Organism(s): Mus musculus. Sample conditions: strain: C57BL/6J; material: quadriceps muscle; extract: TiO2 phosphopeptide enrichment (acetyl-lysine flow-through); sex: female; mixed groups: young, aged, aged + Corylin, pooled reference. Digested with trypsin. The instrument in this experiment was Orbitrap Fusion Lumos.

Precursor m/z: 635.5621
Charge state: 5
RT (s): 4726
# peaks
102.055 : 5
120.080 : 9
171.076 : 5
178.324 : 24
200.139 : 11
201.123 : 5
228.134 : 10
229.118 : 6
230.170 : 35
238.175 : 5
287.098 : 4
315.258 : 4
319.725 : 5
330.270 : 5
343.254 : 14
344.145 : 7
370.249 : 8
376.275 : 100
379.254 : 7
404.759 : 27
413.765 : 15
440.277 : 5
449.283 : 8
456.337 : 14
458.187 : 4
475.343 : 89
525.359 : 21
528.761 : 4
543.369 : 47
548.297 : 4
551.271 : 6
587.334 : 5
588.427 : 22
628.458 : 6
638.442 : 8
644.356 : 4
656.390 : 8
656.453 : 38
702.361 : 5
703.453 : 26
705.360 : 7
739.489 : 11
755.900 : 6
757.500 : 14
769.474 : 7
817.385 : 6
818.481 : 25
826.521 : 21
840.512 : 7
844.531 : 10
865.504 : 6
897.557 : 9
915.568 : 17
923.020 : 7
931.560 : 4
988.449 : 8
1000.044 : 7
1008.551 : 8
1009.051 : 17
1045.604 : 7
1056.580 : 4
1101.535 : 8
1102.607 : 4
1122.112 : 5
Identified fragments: 376.275 (y1); 475.343 (y2); 238.175 (y2^2); 588.427 (y3); 703.453 (y4); 818.481 (y5); 931.560 (y6); 1045.604 (y7); 343.254 (b1); 456.337 (b2); 543.369 (b3); 656.453 (b4); 757.500 (b5); 844.531 (b6); 915.568 (b7); 865.504 (b12^2); 923.020 (b13^2); 1008.551 (b15^2); 1122.112 (b17^2); 525.359 (b3-18); 638.442 (b4-18); 739.489 (b5-18); 826.521 (b6-18); 897.557 (b7-18); 1000.044 (b15-17^2); 1056.580 (b16-17^2); 315.258 (a1); 628.458 (a4); 200.139 (internal NI-28); 201.123 (internal IS); 228.134 (internal NI); 229.118 (internal LD); 287.098 (internal DGN); 344.145 (internal LDD); 458.187 (internal LDDN); 587.334 (internal DNK[+229.1629]); 644.356 (internal NK[+229.1629]DG); 702.361 (internal DDNK[+229.1629]); 230.170 (cleaved tag); 1009.051 (b15^2 13C)
Top hit: [+229.1629]-LISLTSALDDNK[+229.1629]DGNINIDDLVK[+229.1629] - 99%
Mods: a TMT 6/10/11-plex tag on the N-terminus, a TMT 6/10/11-plex tag on K12 and a TMT 6/10/11-plex tag on K23
Formula: C130[13C]12H240N31[15N]3O46
Theoretical neutral mass: 3172.7800 Da
Precursor error: -1.8 ppm
Matched intensity: 77%
Cleavages seen: 17 of 22
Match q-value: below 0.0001
Protein's organism: Mus musculus
Measured neutral mass: 3172.774 Da
Residues whose order the peaks leave open: L8-K12, G14-N15